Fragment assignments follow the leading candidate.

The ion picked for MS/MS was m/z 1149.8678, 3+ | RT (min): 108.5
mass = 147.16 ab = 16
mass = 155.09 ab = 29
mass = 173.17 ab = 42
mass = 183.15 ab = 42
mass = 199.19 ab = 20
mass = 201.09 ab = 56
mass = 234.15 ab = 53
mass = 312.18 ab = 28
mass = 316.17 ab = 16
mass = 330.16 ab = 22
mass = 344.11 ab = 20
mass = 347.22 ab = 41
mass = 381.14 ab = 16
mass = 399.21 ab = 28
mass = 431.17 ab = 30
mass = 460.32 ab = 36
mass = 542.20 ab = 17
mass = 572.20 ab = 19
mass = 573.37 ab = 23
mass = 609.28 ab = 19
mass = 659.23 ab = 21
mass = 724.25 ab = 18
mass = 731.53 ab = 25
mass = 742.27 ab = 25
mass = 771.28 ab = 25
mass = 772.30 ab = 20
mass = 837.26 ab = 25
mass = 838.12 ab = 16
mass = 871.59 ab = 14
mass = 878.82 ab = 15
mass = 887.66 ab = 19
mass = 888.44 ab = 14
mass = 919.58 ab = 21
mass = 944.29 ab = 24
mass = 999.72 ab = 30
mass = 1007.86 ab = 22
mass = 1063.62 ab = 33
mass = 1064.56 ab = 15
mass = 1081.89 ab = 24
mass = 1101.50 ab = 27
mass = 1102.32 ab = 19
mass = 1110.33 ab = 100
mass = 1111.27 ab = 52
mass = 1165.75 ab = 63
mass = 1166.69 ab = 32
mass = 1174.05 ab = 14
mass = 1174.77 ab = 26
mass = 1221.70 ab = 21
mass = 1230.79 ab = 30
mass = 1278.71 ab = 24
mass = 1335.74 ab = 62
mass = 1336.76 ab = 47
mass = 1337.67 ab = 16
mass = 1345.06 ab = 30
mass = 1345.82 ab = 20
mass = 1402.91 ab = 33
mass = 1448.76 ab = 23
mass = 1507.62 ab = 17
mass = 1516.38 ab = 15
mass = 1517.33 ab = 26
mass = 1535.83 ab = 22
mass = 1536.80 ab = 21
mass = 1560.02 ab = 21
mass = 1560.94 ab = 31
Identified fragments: 147.16: y1 +K; 234.15: y2 +S; 347.22: y3 +I; 460.32: y4 +L; 573.37: y5 +L; 731.53: y7 +GT; 919.58: y9 +GM; 1063.62: y11 +GS; 1221.70: y13 +GT; 1278.71: y14 +G; 1335.74: y15 +G; 1448.76: y16 +L; 1535.83: y17 +S; 837.26: y18(2+) +H; 887.66: y19(2+) +T; 944.29: y20(2+) +L; 1007.86: y21(2+) +Q; 1081.89: y22(2+) +F; 1110.33: y23(2+) +G; 1174.05: y24(2+) +Q; 1230.79: y25(2+) +L; 1345.06: y26(2+) +C[Nethylmaleimide]; 1516.38: y28(2+) +C[Nethylmaleimide]D; 1560.02: y29(2+) +S; 201.09: b2 +EA; 330.16: b3 +E; 183.15: b2-H2O; 312.18: b3-H2O; 399.21: b4-H2O; 742.27: b6-H2O; 173.17: a2; 1064.56: y11 M+1; 1336.76: y15 M+1; 1536.80: y17 M+1
Peptide call: EAESC[Nethylmaleimide]DC[Nethylmaleimide]LQGFQLTHSLGGGTGSGMGTLLISK, 0.70; else EAESC[Nethylmaleimide]DC[Nethylmaleimide]LQGFQLTHSLGGGTGSGMGTLLLSK, 0.30
The I/L forms fit the peaks equally well.

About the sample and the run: The study covers Homo sapiens and Mus musculus. Experimental condition: extract: in-gel tryptic digest. Protease: trypsin. MS instrument: Orbitrap Fusion Lumos | fragmentation: HCD. Low-resolution MS/MS; allow 0.5 m/z on fragment masses.